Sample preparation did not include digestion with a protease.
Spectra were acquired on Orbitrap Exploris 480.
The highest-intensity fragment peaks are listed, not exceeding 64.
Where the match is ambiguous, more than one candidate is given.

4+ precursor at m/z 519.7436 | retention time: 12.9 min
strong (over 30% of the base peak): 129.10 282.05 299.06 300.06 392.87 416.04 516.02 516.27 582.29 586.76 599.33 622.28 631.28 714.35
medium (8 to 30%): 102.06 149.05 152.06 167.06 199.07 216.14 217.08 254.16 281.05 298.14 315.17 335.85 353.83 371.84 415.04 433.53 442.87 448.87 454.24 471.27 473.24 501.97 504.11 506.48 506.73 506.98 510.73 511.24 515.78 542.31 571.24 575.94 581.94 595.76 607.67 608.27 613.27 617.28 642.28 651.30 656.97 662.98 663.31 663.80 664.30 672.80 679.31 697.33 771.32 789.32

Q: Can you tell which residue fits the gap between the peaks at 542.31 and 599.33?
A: The spacing of 57.02 matches glycine (G), whose residue mass is 57.02.

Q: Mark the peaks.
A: {"y3": 315.17, "y4": 471.27, "y5": 542.31, "y6": 599.33, "y7": 714.35, "y17^3": 582.29, "b7": 789.32, "b11^2": 595.76, "b12^2": 631.28, "b19^3": 662.98, "y3-NH3": 298.14, "y4-NH3": 454.24, "y7-NH3": 697.33, "b5-H2O": 571.24, "b6-H2O": 642.28, "b7-H2O": 771.32, "b11-H2O^2": 586.76, "b12-H2O^2": 622.28, "b13-H2O^2": 672.80, "a1": 102.06, "a2": 217.08, "b19^3 13C": 663.31}

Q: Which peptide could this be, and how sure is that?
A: EDSKEAEKSGEATDGARPQA 0.98

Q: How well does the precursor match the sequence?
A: Calculated m/z: 519.7424; error: +2.4 ppm.